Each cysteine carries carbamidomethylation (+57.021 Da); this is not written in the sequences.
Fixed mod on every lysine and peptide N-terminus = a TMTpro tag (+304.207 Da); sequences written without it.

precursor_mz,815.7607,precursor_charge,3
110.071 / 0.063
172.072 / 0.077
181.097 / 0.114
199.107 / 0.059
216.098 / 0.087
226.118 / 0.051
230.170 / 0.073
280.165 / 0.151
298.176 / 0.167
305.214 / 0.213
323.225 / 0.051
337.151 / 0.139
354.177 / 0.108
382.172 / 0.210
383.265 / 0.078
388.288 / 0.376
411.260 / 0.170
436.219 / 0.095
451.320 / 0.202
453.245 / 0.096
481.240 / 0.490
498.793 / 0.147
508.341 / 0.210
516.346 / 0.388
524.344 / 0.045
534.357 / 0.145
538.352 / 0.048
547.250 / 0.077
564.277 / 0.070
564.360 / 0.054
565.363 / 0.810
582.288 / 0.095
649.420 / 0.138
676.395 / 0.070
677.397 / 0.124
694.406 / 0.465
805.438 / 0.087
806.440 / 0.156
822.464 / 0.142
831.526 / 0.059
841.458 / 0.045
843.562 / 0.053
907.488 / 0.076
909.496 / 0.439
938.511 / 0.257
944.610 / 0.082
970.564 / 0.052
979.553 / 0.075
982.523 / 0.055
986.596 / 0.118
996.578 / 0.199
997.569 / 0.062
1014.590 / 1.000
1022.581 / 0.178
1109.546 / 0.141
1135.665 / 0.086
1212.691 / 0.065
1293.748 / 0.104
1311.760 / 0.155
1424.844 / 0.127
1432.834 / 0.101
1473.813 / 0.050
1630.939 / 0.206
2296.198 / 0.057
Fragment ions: intact tag 305.214; y1 451.320; y2 538.352; b4 677.397; b5 806.440; y5 841.458; b6 907.488; y6 938.511; b8 1109.546
Best match: AMGIETSDIADVPSDTSK
Conf.: good, 90%
Modified residues: only the fixed ones | Monoisotopic mass: 2444.2602 Da | Precursor mass error: +0.0 ppm | Backbone bonds with an ion: 8 of 17 | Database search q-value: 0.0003 | Neutral mass: 2444.260 Da

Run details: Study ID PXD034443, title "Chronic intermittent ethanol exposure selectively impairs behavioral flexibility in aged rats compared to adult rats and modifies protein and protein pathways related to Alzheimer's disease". The analysed material came from Rattus norvegicus. The sample: material: hippocampus; time: aged (70 weeks old at start); tmt mix: ethanol gavage and water gavage rats; fraction: 17. Protease used: trypsin. Acquisition instrument: Q Exactive HF.